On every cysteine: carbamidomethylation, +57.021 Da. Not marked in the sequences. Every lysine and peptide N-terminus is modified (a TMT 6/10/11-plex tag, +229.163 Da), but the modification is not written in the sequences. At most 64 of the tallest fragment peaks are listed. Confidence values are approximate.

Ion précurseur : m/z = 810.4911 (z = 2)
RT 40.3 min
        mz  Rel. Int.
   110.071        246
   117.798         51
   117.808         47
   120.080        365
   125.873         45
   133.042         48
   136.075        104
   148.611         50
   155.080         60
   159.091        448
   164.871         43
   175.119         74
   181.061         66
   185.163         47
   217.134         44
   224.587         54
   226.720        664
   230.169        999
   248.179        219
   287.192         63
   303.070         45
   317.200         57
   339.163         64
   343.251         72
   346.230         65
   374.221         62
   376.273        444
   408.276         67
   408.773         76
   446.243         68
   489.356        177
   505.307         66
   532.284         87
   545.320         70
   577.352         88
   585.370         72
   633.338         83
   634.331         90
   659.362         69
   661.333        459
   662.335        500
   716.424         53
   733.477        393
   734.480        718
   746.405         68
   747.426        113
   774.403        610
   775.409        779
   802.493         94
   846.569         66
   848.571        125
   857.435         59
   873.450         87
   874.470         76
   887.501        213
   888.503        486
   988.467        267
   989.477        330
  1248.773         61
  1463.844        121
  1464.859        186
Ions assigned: {"376.273": "y_1 +K", "489.356": "y_2 +L", "733.477": "y_4 +PF", "846.569": "y_5 +I", "287.192": "b_1 +G", "374.221": "b_2 +S", "532.284": "b_4 +SA", "661.333": "b_5 +E", "774.403": "b_6 +I", "887.501": "b_7 +I", "346.230": "a_2", "633.338": "a_5", "120.080": "immonium F", "230.169": "tag ion"}
Interpretation: GSSAEIIPFLK
Confidence in the match: firm
Molecular formula: C70[13C]8H128N14[15N]2O20
Calculated mass: 1618.9700 Da
Precursor mass error: -1.4 ppm
Explained intensity: 36%
Bond coverage: 8 of 10
Order not fixed by the main ion series: S3-A4, P8-F9

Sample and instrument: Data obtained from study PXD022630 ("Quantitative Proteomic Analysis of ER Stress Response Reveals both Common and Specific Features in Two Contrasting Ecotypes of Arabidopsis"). Biological source: Arabidopsis thaliana. Experimental condition: material: whole seedlings. The peptides result from digestion with trypsin. Instrument: Q Exactive, HCD.